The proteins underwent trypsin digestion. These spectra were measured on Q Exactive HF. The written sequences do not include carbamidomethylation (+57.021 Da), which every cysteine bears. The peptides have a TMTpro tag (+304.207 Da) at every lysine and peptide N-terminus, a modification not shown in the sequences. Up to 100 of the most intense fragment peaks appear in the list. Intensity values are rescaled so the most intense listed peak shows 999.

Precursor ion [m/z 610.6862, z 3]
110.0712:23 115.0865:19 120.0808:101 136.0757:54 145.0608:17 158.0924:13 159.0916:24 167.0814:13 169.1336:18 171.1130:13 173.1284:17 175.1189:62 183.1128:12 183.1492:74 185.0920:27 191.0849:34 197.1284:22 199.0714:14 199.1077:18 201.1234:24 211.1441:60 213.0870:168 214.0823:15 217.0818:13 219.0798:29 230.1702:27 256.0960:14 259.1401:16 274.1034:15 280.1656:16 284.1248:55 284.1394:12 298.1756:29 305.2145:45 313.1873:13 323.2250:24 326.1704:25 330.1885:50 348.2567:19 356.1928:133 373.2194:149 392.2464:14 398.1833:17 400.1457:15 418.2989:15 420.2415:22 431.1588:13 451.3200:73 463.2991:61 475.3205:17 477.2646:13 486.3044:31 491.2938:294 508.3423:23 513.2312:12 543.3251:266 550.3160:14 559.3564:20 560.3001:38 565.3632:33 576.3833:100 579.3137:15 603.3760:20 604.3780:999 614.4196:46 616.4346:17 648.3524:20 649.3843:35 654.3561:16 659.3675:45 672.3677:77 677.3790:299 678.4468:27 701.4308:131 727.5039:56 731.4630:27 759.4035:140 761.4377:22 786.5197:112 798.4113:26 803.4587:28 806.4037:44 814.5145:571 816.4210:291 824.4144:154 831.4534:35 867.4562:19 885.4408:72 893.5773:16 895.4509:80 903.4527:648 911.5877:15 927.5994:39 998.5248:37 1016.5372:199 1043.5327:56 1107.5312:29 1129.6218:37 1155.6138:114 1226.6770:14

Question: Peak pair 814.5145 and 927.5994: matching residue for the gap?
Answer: Between the peaks lies a gap of 113.0849, matching leucine or isoleucine (L/I), for which the residue mass is 113.0841.

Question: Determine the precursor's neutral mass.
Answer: 1829.037 Da; that is (m/z − 1.00728) times 3.

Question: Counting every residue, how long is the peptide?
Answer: Number of residues: 14.

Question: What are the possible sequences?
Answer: WLPLISGSEGLPTR (prob. 99%)

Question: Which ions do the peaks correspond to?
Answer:
  175.1189 y1
  373.2194 y3
  486.3044 y4
  543.3251 y5
  672.3677 y6
  759.4035 y7
  816.4210 y8
  903.4527 y9
  1016.5372 y10
  1129.6218 y11
  1226.6770 y12
  491.2938 b1
  604.3780 b2
  701.4308 b3
  814.5145 b4
  927.5994 b5
  158.0924 y1-17
  259.1401 y2-17
  356.1928 y3-17
  654.3561 y6-18
  798.4113 y8-18
  885.4408 y9-18
  998.5248 y10-18
  463.2991 a1
  576.3833 a2
  786.5197 a4
  145.0608 int SG
  171.1130 int GL
  173.1284 int IS-28
  183.1128 int IS-18
  183.1492 int LP-28
  199.0714 int SE-18
  199.1077 int PT
  201.1234 int IS
  211.1441 int LP
  217.0818 int SE
  274.1034 int GSE
  159.0916 Imm-W
  305.2145 tag ion

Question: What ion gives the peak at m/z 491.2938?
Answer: Assignment for m/z 491.2938: b1, i.e. the first residue (W), charge 1+.

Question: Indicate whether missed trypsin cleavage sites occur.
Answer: Count: 0.

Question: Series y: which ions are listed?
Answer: y1, y3, y4, y5, y6, y7, y8, y9, y10, y11 and y12.

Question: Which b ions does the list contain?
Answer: b1, b2, b3, b4 and b5.